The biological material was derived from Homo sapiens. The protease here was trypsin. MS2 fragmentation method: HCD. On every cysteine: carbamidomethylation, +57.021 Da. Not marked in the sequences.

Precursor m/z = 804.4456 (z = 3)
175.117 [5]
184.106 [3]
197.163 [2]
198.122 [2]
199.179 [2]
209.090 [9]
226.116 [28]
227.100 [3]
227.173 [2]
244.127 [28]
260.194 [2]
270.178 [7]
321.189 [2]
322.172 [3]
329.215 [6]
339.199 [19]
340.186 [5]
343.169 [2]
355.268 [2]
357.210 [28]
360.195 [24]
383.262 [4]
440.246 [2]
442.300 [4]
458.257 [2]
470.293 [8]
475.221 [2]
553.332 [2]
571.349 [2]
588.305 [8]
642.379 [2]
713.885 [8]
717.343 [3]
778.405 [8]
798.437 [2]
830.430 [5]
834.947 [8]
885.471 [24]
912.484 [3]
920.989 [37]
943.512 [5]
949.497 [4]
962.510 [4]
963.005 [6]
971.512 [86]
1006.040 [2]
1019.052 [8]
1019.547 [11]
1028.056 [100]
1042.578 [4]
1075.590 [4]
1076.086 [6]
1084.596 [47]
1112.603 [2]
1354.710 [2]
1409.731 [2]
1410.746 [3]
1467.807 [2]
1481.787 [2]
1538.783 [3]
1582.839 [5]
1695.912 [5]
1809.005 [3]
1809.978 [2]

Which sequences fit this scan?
{"DKILTATIENNRVILEIDNAR": "confident"}

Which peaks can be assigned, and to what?
175.12	y1+
360.20	y3+
475.22	y4+
588.31	y5+
717.34	y6+
830.43	y7+
943.51	y8+
1042.58	y9+
713.89	y12++
778.41	y13++
834.95	y14++
885.47	y15++
920.99	y16++
971.51	y17++
1028.06	y18++
1084.60	y19++
244.13	b2+
357.21	b3+
470.29	b4+
642.38	b6+
343.17	y3-NH3+
1409.73	y12-NH3+
1538.78	y13-NH3+
912.48	y16-NH3++
962.51	y17-H2O++
963.01	y17-NH3++
1019.05	y18-H2O++
1019.55	y18-NH3++
1075.59	y19-H2O++
1076.09	y19-NH3++
226.12	b2-H2O+
227.10	b2-NH3+
339.20	b3-H2O+
340.19	b3-NH3+
553.33	b5-H2O+
329.22	a3+
442.30	a4+
798.44	precursor-H2O+++
199.18	int IL-CO
227.17	int IL
355.27	int KIL
1410.75	y12-NH3+ 13C

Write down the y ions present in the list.
y1, y3, y4, y5, y6, y7, y8, y9, y12, y13, y14, y15, y16, y17, y18 and y19.

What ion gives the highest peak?
m/z 1028.056 corresponds to y18++, i.e. the last 18 residues (LTATIENNRVILEIDNAR), charge 2+.

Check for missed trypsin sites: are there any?
2 altogether: after K2 and R12.

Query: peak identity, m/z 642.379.
You are looking at b6+ at m/z 642.379, which corresponds to the first 6 residues (DKILTA), charge 1+.